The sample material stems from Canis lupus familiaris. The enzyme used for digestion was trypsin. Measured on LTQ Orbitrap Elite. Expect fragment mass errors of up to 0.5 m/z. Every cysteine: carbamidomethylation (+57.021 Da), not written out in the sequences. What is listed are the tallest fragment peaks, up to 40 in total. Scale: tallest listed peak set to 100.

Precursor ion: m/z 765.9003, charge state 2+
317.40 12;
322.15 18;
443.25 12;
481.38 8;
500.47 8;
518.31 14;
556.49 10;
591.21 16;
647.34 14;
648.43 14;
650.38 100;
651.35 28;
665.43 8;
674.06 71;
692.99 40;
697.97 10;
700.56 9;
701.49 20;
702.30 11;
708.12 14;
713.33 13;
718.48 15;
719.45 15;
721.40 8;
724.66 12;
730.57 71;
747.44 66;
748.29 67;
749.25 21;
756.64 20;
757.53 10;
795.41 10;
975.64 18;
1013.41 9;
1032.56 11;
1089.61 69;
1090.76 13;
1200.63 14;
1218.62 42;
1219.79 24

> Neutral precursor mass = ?
From (m/z − 1.00728) × 2 we get 1529.786 Da.

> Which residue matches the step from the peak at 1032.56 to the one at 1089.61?
The difference is 57.05, which corresponds to glycine (G), residue mass 57.02.

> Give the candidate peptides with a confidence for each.
ALKEGGGSLAEYHAK, confident, 99%

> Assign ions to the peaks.
y4: 518.31
y5: 647.34
y6: 718.48
y9: 975.64
y10: 1032.56
y11: 1089.61
y12: 1218.62
y13^2: 674.06
y14^2: 730.57
b6: 556.49
b8: 700.56
b14^2: 692.99
y12-H2O: 1200.63
b5-H2O: 481.38
b9-H2O: 795.41
y11 isotope: 1090.76
y12 isotope: 1219.79

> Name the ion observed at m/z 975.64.
mz=975.64; ion=y9; description=the last 9 residues (GSLAEYHAK), charge 1+

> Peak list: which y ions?
y4, y5, y6, y9, y10, y11, y12, y13 and y14.